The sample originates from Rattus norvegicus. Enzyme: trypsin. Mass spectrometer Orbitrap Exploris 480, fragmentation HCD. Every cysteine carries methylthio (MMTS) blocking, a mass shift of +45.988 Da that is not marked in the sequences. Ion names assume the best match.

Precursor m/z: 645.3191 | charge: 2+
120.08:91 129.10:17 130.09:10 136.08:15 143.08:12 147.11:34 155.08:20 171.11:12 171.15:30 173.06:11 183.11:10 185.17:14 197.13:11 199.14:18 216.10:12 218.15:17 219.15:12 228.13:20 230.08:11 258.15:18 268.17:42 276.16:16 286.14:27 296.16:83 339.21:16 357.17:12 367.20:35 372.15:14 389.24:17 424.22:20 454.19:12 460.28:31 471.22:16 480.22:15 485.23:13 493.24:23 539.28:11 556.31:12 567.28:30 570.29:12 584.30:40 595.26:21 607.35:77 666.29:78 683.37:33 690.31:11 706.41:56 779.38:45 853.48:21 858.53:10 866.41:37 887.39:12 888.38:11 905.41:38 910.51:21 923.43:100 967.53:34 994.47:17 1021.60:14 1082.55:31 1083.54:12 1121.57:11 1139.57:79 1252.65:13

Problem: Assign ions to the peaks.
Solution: 147.11: y1 +K | 218.15: y2 +A | 595.26: y5 +DCL | 666.29: y6 +A | 779.38: y7 +I | 866.41: y8 +S | 923.43: y9 +G | 994.47: y10 +A | 296.16: b3 +[Gln->pyro-Glu]-QLA | 367.20: b4 +A | 424.22: b5 +G | 129.10: y1-H2O | 130.09: y1-NH3 | 493.24: b6-H2O | 197.13: a2 | 268.17: a3 | 216.10: int AGS | 258.15: int GSI

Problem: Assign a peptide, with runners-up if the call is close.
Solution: [Gln->pyro-Glu]-QLAAGSIADCLAK
Posterior probability: 99%